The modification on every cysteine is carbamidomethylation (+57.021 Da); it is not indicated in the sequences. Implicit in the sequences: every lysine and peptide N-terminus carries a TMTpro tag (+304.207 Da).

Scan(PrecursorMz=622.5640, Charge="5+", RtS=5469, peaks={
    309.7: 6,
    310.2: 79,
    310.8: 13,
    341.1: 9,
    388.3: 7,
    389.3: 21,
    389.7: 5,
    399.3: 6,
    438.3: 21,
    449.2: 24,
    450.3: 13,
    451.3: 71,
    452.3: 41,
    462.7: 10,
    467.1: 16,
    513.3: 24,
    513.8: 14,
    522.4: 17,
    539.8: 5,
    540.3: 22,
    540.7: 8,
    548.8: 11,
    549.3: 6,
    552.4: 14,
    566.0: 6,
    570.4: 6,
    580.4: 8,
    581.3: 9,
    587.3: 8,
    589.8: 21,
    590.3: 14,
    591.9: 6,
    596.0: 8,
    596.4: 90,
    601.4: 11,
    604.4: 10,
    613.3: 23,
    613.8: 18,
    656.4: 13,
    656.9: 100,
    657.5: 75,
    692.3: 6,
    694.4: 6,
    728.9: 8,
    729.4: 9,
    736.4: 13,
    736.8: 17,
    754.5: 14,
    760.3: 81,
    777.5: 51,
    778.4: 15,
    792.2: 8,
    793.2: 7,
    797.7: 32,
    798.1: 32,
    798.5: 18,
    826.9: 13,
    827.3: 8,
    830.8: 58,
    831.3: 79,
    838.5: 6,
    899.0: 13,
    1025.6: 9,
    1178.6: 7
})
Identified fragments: 451.3: y(1) +K | 522.4: y(2) +A | 310.2: y(3)²⁺ +P | 831.3: y(5) +LV | 580.4: y(9)²⁺ | 729.4: y(12)²⁺ +PEA | 899.0: y(15)²⁺ +PEN | 581.3: b(2) +EF | 694.4: b(3) +L | 656.9: b(5)²⁺ +WK | 826.9: b(8)²⁺ +PEN | 601.4: y(3)-H2O
Sequence: EFLWKPENPEASAVALVPAK 0.90
Theoretical neutral mass: 3107.7841 Da
Intensity explained: 30%
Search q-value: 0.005
Species: Streptomyces formicae
Measured neutral mass: 3107.784 Da
Order taken from the database: E1-F2, W4-K5, P6-N8, P9-A11, S12-A15, L16-V17

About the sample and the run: In terms of species, the sample is from Streptomyces formicae. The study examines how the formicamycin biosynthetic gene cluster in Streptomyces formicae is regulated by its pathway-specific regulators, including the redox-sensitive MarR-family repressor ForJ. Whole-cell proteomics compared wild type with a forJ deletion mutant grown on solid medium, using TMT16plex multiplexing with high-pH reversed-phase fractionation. The sample: material: whole-cell biomass; medium: SFM agar; time: 5 days growth. Digestion was done with trypsin. Acquisition details: instrument Orbitrap Eclipse, fragmentation CID. MS2 resolution: low (0.5 m/z tolerance).